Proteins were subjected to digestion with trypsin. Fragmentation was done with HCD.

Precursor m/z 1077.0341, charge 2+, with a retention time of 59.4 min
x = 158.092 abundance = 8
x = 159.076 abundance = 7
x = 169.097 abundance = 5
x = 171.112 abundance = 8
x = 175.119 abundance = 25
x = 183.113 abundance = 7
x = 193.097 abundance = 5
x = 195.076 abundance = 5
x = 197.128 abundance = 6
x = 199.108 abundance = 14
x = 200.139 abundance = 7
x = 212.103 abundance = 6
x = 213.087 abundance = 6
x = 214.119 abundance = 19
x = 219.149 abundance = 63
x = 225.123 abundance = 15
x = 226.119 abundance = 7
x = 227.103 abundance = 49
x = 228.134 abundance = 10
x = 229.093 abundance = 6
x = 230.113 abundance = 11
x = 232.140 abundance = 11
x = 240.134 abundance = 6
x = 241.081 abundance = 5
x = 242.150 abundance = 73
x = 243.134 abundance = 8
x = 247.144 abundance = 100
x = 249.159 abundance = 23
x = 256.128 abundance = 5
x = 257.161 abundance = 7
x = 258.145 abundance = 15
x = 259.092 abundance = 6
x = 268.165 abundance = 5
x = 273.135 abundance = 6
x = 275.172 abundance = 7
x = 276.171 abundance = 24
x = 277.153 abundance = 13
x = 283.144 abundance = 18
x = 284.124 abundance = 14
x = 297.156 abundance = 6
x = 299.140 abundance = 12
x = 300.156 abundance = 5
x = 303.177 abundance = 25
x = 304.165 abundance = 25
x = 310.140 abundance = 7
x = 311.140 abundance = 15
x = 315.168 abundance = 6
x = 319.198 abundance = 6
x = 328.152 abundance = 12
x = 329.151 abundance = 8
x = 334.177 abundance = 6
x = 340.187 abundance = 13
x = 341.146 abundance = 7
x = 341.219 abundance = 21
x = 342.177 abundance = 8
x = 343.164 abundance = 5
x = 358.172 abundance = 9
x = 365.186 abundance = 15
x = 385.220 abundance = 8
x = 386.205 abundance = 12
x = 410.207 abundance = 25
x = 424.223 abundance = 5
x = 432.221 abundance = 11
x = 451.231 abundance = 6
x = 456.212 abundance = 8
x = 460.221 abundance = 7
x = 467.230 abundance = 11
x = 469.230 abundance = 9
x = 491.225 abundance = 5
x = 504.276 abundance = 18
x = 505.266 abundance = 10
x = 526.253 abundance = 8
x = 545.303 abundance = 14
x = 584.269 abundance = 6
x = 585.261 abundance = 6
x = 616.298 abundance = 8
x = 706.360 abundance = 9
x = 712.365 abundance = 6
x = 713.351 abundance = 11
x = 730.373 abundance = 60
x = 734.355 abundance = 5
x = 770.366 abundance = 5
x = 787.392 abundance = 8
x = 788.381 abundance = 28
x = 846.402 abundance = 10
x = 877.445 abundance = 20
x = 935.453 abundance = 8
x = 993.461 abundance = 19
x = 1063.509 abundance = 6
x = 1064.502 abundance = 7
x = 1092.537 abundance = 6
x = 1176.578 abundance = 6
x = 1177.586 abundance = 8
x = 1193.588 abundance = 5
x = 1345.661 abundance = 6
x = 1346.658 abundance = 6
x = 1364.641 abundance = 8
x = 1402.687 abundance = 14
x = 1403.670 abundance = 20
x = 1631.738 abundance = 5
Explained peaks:
275.172: y2 +QK
504.276: y4 +TQ
730.373: y6 +PE
877.445: y7 +F
1063.509: y8 +E(+57.02)
1176.578: y9 +I
1402.687: y11 +PE
247.144: b2 +VF
410.207: b3 +Y
257.161: y2-H2O
258.145: y2-NH3
385.220: y3-H2O
386.205: y3-NH3
616.298: y5-NH3
712.365: y6-H2O
713.351: y6-NH3
734.355: b7-NH3
219.149: a2
228.134: int LGG
229.093: int GGN
310.140: int PET-H2O
328.152: int PET
334.177: int YLG
340.187: int PEI
341.146: int NPE
342.177: int LGGN
358.172: int TQQ
424.223: int FYL
456.212: int PETQ
526.253: int PEIE(+57.02)
584.269: int PETQQ
1177.586: y9 iso1
Leading candidate: VFYLGGNPEIE(+57.02)FPETQQK
Match probability: 0.90
Runners-up: nothing close
Chemical formula: C99H145N23O31; Precursor mass error: +2.8 ppm; Matched intensity: 39%; Backbone bonds with an ion: 9 of 17; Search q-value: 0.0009